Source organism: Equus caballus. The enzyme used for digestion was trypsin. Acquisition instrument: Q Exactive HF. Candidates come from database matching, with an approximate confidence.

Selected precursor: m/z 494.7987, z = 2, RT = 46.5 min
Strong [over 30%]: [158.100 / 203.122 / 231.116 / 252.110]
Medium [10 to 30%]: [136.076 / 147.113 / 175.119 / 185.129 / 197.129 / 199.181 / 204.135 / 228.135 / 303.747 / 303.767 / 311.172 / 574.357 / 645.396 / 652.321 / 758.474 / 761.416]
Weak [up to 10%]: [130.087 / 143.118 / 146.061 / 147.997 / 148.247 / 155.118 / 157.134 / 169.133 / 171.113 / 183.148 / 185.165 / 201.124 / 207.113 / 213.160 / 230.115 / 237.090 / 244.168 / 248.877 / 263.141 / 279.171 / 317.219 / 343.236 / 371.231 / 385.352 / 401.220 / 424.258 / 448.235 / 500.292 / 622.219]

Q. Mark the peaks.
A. 130.087: y1-NH3+; 147.113: y1+; 203.122: a2+; 204.135: y2+; 231.116: b2+; 279.171: y5-NH3++; 371.231: y7-NH3++; 574.357: y5+; 645.396: y6+; 758.474: y7+

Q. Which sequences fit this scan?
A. VMLAELKGK
Match probability: 0.98

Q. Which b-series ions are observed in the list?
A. b2.

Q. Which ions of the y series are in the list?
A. y1, y2, y5, y6 and y7.

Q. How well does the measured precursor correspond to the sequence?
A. With a calculated m/z of 494.7966, the error comes to +4.2 ppm.

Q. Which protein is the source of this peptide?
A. non-specific serine/threonine protein kinase (PRKCE, F6Q5G0), residues 145 to 153.